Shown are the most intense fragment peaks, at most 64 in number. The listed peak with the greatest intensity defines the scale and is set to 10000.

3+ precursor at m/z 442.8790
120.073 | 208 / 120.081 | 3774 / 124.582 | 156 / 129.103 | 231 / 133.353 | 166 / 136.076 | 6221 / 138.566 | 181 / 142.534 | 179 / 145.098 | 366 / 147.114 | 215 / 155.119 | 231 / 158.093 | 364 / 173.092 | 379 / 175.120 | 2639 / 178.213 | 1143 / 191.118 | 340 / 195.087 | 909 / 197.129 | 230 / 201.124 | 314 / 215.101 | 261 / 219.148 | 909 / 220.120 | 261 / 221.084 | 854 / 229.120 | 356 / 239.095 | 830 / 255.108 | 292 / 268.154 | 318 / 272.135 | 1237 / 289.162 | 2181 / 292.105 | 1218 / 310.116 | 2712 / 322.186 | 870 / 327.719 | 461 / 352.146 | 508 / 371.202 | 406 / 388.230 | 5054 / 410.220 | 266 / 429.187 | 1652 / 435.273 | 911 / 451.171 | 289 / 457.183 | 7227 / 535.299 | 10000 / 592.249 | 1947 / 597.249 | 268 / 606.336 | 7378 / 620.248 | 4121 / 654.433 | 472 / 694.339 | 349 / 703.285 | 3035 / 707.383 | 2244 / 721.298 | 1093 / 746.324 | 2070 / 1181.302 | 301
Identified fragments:
ion	m/z
immonium F	120.081
immonium Y	136.076
TA-CO internal	145.098
y1-NH3	158.093
TA internal	173.092
y1	175.120
b2	195.087
y4(2+)	268.154
y2-NH3	272.135
y2	289.162
b3-H2O	292.105
b3	310.116
b6-H2O(2+)	352.146
y3-NH3	371.202
y3	388.230
a4	429.187
b4	457.183
y4	535.299
a5	592.249
y5	606.336
b5	620.248
b6-H2O	703.285
y6	707.383
b6	721.298
Putative peptide: HGDFYTAFVNR
Est. probability: 0.99
Alternative assignments: nothing close
Modified residues: none
Chemical formula: C61H83N17O17
Calculated monoisotopic mass: 1325.6153 Da
Error: -0.1 ppm
Intensity explained: 83%
Bond coverage: 9 of 10
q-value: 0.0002
Measured neutral mass: 1325.615 Da

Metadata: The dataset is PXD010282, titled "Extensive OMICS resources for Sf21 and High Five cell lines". Species listed for the study: Spodoptera frugiperda and Trichoplusia ni. Recorded for this sample: strain: High Five; material: cells; extract: tryptic peptides, high pH reversed-phase prefractionated; method: MaxQuant Andromeda peak list, HCD FTMS. Digest: trypsin. Peaks come from MaxQuant's processed lists, in which most multiply charged fragments are given as 1+.